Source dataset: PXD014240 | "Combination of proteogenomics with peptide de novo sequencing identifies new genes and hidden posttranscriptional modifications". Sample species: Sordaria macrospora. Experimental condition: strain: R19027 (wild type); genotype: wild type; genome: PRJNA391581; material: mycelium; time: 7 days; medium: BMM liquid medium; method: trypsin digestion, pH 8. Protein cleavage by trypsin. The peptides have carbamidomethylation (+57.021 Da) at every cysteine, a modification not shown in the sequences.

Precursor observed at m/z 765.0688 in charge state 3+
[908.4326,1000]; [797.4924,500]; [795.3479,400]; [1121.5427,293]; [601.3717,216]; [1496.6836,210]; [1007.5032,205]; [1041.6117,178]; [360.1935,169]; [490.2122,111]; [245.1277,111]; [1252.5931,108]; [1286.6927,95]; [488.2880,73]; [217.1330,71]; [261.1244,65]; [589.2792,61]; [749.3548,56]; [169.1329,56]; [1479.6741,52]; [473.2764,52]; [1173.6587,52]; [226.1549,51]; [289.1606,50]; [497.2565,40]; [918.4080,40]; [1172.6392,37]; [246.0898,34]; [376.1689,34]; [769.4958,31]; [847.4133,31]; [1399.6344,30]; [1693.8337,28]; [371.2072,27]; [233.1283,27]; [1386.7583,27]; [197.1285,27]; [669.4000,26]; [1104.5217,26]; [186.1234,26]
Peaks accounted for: 908.4326 = y(10), 797.4924 = b(7), 795.3479 = y(9), 1121.5427 = y(12), 601.3717 = b(5), 1496.6836 = y(15), 1007.5032 = y(11), 1041.6117 = b(9), 360.1935 = y(4), 490.2122 = internal PFMN, 245.1277 = internal PF, 1252.5931 = y(13), 1286.6927 = b(11), 488.2880 = b(4), 217.1330 = internal PF-CO, 261.1244 = internal PY, 589.2792 = internal PFMNV, 169.1329 = internal PV-CO, 1479.6741 = y(15)-NH3, 473.2764 = internal PYVL, 226.1549 = b(2), 289.1606 = y(3), 497.2565 = y(5), 1172.6392 = b(10), 246.0898 = internal MN, 376.1689 = internal PFM, 769.4958 = a(7), 1399.6344 = y(14), 371.2072 = b(3)-H2O, 233.1283 = internal PY-CO, 197.1285 = internal PV, 669.4000 = internal PYVLPV, 1104.5217 = y(12)-NH3
Match: KPYVLPVPFMNVLN[Ammonia-loss]GGSHAGGR (moderate, 70%) or something unlisted (very weak, 30%)
Precursor neutral mass: 2292.185 Da